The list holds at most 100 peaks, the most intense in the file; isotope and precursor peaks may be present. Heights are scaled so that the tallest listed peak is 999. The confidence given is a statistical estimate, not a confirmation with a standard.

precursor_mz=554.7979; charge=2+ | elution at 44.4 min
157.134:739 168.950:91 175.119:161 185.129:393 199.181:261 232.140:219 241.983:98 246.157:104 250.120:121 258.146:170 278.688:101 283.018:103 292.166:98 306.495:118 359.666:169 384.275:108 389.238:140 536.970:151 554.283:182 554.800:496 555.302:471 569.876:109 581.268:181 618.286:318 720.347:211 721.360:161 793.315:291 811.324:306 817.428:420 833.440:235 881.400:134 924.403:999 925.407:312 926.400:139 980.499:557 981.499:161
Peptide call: KYGEIEIEK
Assignment confidence: 99%
Lower-ranked matches: none
PTMs: none; Chemical formula: C50H81N11O17; Calculated monoisotopic mass: 1107.5812 Da; Precursor mass error: +0.1 ppm; Share of listed intensity explained: 33%; Cleavages seen: 4 of 8; Protein match: NADPH-dependent 7-cyano-7-deazaguanine reductase (queF, O67073); Measured neutral mass: 1107.581 Da
Assignments: 980.499 -> y8 | 554.800 -> precursor++ | 555.302 -> precursor++ 13C | 817.428 -> y7 | 833.440 -> b7 | 720.347 -> b6 | 258.146 -> y2-H2O | 981.499 -> y8 13C | 389.238 -> y3 | 292.166 -> b2

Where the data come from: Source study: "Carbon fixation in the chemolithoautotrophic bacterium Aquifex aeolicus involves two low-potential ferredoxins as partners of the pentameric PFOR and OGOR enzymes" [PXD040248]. organism=Aquifex aeolicus. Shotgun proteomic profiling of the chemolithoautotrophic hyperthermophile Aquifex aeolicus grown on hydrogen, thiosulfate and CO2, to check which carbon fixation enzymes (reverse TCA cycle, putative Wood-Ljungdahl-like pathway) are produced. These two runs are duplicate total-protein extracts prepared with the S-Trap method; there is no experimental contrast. Sample details: strain: VF5; material: cells; medium: SME mineral medium with H2/CO2 and thiosulfate; time: late exponential phase; extract: soluble fraction. Proteins were subjected to digestion with trypsin. Instrument = Q Exactive; fragmentation = HCD.